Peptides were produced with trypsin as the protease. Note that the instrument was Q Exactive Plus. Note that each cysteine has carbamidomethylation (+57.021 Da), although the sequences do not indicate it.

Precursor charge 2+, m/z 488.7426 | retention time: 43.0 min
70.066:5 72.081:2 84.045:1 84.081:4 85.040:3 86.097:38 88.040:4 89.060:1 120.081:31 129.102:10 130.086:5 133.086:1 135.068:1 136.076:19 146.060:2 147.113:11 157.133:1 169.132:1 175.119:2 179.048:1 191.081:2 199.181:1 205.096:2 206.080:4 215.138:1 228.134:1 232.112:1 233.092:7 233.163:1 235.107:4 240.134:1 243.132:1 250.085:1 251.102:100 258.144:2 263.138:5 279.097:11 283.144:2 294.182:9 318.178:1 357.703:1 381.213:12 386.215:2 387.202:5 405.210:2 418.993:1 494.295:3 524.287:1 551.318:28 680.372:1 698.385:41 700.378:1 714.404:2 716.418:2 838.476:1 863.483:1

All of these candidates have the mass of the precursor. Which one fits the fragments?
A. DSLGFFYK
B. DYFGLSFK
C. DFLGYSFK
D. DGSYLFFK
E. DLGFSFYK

B - DYFGLSFK.

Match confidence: 99%
Matched peaks: 147.11: y(1) | 294.18: y(2) | 381.21: y(3) | 494.30: y(4) | 551.32: y(5) | 698.39: y(6) | 279.10: b(2) | 129.10: y(1)-H2O | 130.09: y(1)-NH3 | 680.37: y(6)-H2O | 88.04: a(1) | 251.10: a(2) | 205.10: int(FG) | 235.11: int(SF) | 240.13: int(GLS-H2O) | 258.14: int(GLS) | 318.18: int(FGL) | 405.21: int(FGLS) | 84.08: imm(K-NH3) | 86.10: imm(L/I) | 120.08: imm(F) | 136.08: imm(Y)